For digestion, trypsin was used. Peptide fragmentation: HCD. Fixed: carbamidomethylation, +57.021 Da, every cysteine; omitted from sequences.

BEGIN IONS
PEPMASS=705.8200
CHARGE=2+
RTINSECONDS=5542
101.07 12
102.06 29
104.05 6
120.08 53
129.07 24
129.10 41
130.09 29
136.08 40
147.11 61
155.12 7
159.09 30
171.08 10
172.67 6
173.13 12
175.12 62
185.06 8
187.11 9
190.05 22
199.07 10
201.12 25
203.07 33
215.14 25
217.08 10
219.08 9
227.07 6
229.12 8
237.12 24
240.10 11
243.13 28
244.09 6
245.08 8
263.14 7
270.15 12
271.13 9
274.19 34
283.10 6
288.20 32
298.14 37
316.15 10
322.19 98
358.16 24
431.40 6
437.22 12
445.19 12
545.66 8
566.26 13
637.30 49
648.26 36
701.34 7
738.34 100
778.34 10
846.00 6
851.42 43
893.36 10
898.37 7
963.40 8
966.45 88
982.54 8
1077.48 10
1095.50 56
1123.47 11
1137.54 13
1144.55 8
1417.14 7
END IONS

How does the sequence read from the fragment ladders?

Precursor record: m/z 705.8200 | charge 2+ | neutral mass 1409.625 Da.

y series, read from the C-terminus, beginning at water plus a proton (19.018):
y1 175.12: +156.10 = R
y2 322.19: +147.07 = F
y3 437.22: +115.03 = D
y4 566.26: +129.04 = E
y5 637.30: +71.04 = A
y6 738.34: +101.04 = T
y7 851.42: +113.08 = L/I
y8 966.45: +115.03 = D
y9 1095.50: +129.05 = E
End of the y ladder to MH+: 315.13 = a gap that fits E + W (order open)

The b-ion series, read from the N-terminus, with a start of 1.007 (one proton):
b2 203.07: +202.06 = a gap that fits A + M, or D + S (order open)
b3 316.15: +113.08 = L/I
b4 445.19: +129.04 = E

The steps fix <202.06>LEDLTAEDFR, where a mass stands for residues that they leave open. Any L could be I.

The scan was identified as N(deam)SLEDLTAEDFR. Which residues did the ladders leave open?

N(deam)S weighs 202.059, for the gap of 202.06.
Whole peptide: calculated 1409.631 Da, measured 1409.625.

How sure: 99%
Marked peaks: imm. E 102.06, imm. F 120.08, int SL-CO 173.13, y1 175.12, b2-H2O 185.06, int SL 201.12, b2 203.07, int LT 215.14, int ED-CO 217.08, int ED-H2O 227.07, int DL 229.12, int LE 243.13, int ED 245.08, b3-H2O 298.14, b3 316.15, y2 322.19, int LED 358.16, y3 437.22, b4 445.19, y4 566.26, y5 637.30, y6 738.34, y7 851.42, y8 966.45, y9-H2O 1077.48, y9 1095.50